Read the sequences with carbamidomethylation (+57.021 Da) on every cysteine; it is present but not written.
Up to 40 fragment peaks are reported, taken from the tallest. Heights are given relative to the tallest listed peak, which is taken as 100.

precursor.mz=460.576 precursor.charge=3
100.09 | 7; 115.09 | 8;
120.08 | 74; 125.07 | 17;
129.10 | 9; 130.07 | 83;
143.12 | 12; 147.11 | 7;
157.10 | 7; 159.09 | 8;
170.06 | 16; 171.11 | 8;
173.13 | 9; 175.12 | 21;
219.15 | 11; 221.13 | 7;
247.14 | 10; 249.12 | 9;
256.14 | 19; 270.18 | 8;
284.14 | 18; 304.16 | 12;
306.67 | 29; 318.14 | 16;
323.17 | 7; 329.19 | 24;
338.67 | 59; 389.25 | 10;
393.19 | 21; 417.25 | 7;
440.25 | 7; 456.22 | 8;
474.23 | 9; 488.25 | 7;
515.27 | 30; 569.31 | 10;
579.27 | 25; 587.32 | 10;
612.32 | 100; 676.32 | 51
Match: VGLSTFVPWAM(ox)R
Estimated probability: 99%
Other candidates: -
Elemental formula: C64H98N16O16S | Calculated monoisotopic mass: 1378.7067 Da | Intensity explained: 71% | Backbone bonds with an ion: 6 of 11 | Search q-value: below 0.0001 | Protein match: Bacterial extracellular solute-binding protein (VSAL_II0445, B6ER69) | Taxon: Aliivibrio salmonicida
Interpreted peaks:
  120.08 immonium F
  129.10 a2
  143.12 internal GL-CO
  157.10 b2
  159.09 immonium W
  171.11 internal GL
  175.12 y1
  219.15 internal FV-CO
  221.13 internal TF-CO
  247.14 internal FV
  249.12 internal TF
  256.14 internal PW-CO
  270.18 b3
  284.14 internal PW
  306.67 y5-CH4SO^2
  329.19 y3-CH4SO
  338.67 y5^2
  393.19 y3
  440.25 b5-H2O
  515.27 y4-CH4SO
  579.27 y4
  587.32 b6-H2O
  612.32 y5-CH4SO
  676.32 y5

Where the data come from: The sample was sourced from Aliivibrio salmonicida LFI1238. Experimental condition: strain: LFI1238; medium: minimal medium with 1% beta-chitin as sole carbon source; time: mid-exponential phase. Digestion of the proteins employed trypsin. Setup: Q Exactive, HCD.